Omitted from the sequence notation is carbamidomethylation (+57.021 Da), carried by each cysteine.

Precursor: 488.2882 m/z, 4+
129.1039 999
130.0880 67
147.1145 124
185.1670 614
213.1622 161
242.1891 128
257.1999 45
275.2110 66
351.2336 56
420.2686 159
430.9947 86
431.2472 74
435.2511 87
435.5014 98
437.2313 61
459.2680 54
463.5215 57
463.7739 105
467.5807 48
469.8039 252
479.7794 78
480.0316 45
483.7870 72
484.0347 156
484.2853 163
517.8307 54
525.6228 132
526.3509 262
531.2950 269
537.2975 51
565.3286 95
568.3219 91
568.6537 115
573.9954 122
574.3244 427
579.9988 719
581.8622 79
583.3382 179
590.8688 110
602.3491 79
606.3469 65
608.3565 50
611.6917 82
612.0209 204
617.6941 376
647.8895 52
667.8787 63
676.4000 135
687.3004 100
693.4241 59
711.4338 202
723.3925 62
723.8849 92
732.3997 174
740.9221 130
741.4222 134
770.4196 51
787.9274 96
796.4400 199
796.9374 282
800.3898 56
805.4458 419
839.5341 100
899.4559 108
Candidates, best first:
1. VLKEEGNELVKKGNHKK - 0.99
Precursor error: +9.2 ppm
Explained intensity: 72%
Observed mass: 1949.124 Da
Fragment annotation: 129.1039 [y1-H2O], 130.0880 [y1-NH3], 147.1145 [y1], 185.1670 [a2], 213.1622 [b2], 242.1891 [LK internal], 257.1999 [y2-H2O], 275.2110 [y2], 351.2336 [y9^3], 420.2686 [y7^2], 435.2511 [y15^4], 435.5014 [y15^4+i], 437.2313 [KGNH internal], 463.5215 [y16^4], 463.7739 [y16^4+i], 469.8039 [y8^2], 483.7870 [p-H2O^4], 484.0347 [p-NH3^4], 484.2853 [p-NH3^4+i], 517.8307 [y9-NH3^2], 526.3509 [y9^2], 537.2975 [y14^3], 579.9988 [y15^3], 581.8622 [y10-H2O^2], 583.3382 [y5], 590.8688 [y10^2], 617.6941 [y16^3], 647.8895 [y11^2], 676.4000 [y12^2], 711.4338 [y6], 740.9221 [y13^2], 741.4222 [y13^2+i], 770.4196 [b7], 796.4400 [y14-H2O^2], 796.9374 [y14-NH3^2], 805.4458 [y14^2], 839.5341 [y7], 899.4559 [b8]

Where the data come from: Sample from Homo sapiens. Proteolytic enzyme: trypsin. For these spectra the fragmentation method was HCD.